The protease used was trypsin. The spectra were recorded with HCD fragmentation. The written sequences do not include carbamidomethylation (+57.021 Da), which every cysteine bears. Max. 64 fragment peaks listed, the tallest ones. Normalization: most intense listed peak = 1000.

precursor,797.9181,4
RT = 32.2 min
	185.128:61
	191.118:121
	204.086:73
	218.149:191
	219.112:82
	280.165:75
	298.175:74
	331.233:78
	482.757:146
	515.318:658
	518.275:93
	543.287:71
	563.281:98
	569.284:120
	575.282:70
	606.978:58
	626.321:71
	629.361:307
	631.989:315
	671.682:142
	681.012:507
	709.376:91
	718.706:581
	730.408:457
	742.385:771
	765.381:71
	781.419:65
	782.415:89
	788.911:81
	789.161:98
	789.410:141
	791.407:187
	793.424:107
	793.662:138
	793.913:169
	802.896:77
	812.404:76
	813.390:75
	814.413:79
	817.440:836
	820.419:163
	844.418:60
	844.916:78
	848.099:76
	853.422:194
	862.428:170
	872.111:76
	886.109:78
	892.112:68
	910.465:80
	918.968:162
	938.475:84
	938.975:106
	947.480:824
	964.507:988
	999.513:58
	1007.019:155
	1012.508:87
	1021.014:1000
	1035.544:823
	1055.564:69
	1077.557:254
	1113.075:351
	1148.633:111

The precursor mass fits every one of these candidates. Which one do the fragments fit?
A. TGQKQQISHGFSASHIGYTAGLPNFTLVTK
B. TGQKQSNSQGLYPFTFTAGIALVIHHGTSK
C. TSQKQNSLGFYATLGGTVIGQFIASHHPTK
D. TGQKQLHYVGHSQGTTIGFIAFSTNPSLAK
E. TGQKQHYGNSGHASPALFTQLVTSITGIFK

Best fit: D
Ion types: b and y; matched: 2 for A, 1 for B, 1 for C, 28 for D and 1 for E.

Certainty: 99%
What each peak is: 218.149 y2 | 331.233 y3 | 515.318 y5 | 629.361 y6 | 730.408 y7 | 817.440 y8 | 964.507 y9 | 482.757 y9^2 | 1035.544 y10 | 518.275 y10^2 | 1148.633 y11 | 543.287 b5 | 793.424 b7 | 1055.564 b9 | 862.428 b16^2 | 575.282 b16^3 | 918.968 b17^2 | 947.480 b18^2 | 631.989 b18^3 | 1021.014 b19^2 | 681.012 b19^3 | 1077.557 b20^2 | 718.706 b20^3 | 1113.075 b21^2 | 742.385 b21^3 | 791.407 b22^3 | 820.419 b23^3 | 892.112 b25^3 | 938.475 b8-H2O | 802.896 b15-H2O^2 | 853.422 b16-H2O^2 | 938.975 b18-NH3^2 | 1012.508 b19-NH3^2 | 793.662 p-NH3^4 | 185.128 int IA | 191.118 int AF-CO | 219.112 int AF | 280.165 int PSL-H2O | 298.175 int PSL | 793.913 p-NH3^4 isotope